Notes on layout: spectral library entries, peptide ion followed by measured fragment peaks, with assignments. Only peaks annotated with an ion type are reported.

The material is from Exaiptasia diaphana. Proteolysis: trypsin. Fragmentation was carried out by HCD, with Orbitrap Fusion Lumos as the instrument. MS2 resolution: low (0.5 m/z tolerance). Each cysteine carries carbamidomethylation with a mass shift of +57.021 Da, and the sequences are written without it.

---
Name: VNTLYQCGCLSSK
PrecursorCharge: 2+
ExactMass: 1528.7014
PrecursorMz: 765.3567
mz_values: [129.17,136.08,147.11,186.23,197.19,214.14,216.17,234.21,297.27,315.23,321.19,410.35,434.34,651.40,701.42,756.58,811.44,812.51,921.44,922.43,923.43,939.47,940.52,1102.55,1103.54,1215.59,1216.62,1316.67]
intensity_values: [48.2,32.4,27.5,11.1,19.0,52.3,20.6,15.5,44.7,48.4,24.5,16.6,17.5,34.6,11.0,26.7,65.8,23.5,11.9,46.8,12.6,52.4,19.6,100.0,44.2,25.7,13.8,15.4]
label: ["y1-18","immonium Y","y1","a2","b2-17","b2","y2-18","y2","b3-18","b3","y3","b4-18","y4","y6","b6-18","prec-18(2+)","y7","y7 iso1","y8-18","y8-17","y8-17 iso1","y8","y8 iso1","y9","y9 iso1","y10","y10 iso1","y11"]
Confidence in the match: 0.99

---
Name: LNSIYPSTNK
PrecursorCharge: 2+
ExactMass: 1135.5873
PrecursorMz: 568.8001
mz_values: [129.19,136.20,147.11,200.19,211.16,228.18,244.17,261.14,297.18,315.19,400.38,449.28,529.28,546.38,547.33,671.42,691.36,709.46,710.49,822.53,909.53,910.48,1023.63]
intensity_values: [85.1,42.0,29.0,19.0,20.6,49.3,15.7,14.5,37.9,26.0,15.6,19.7,21.7,100.0,33.5,16.6,17.0,79.2,30.7,18.6,48.9,33.7,13.4]
label: ["y1-18","immonium Y","y1","a2","b2-17","b2","y2-17","y2","b3-18","b3","a4","y4","y5-17","y5","y5 iso1","b6-17","y6-18","y6","y6 iso1","y7","y8","y8 iso1","y9"]
Confidence in the match: 0.99

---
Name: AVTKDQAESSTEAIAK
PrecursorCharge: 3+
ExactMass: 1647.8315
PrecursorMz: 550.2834
mz_values: [129.19,143.15,147.15,171.17,200.21,218.22,244.15,254.18,272.19,357.62,402.40,531.40,544.38,632.38,714.48,715.38,719.45,740.07,806.51,807.49,843.53,935.51]
intensity_values: [63.4,70.9,28.3,32.8,12.1,19.6,13.4,23.6,26.5,30.6,13.0,12.1,12.9,20.0,100.0,44.1,22.2,33.5,36.0,17.2,16.5,15.4]
label: ["y1-18","a2","y1","b2","y2-18","y2","a3","b3-18","b3","b7(2+)","y4","y5","prec-18(3+)","y6","b7","b7 iso1","y7","y14(2+)","y8","y8 iso1","b8","y9"]
Confidence in the match: 0.99

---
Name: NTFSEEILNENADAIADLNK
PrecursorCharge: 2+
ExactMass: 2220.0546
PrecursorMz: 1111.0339
mz_values: [120.17,129.16,147.17,188.09,198.13,216.13,243.19,261.15,345.21,346.15,363.21,374.28,432.23,450.29,489.37,543.32,560.32,673.42,674.40,690.30,691.33,708.41,709.43,744.45,745.42,803.46,804.33,821.44,841.48,859.53,917.53,930.58,1044.56,1045.60,1173.60,1174.54,1287.66,1288.65,1400.77,1401.74]
intensity_values: [63.6,33.8,22.9,19.1,22.9,55.7,19.0,45.6,36.9,57.5,29.7,40.8,20.6,20.8,46.7,28.1,100.0,51.7,24.7,32.9,33.8,47.1,23.0,49.4,23.1,22.9,32.4,25.1,18.4,31.2,19.4,30.1,47.8,31.6,31.8,22.3,63.6,37.8,54.7,36.6]
label: ["immonium F","y1-18","y1","a2","b2-18","b2","y2-18","y2","b3-18","b3-17","b3","y3","b4-18","b4","y4","y5-17","y5","y6","y6 iso1","b6-18","b6-17","b6","b6 iso1","y7","y7 iso1","b7-18","b7-17","b7","y8-18","y8","b8-17","y9","y10","y10 iso1","y11","y11 iso1","y12","y12 iso1","y13","y13 iso1"]
Confidence in the match: 0.99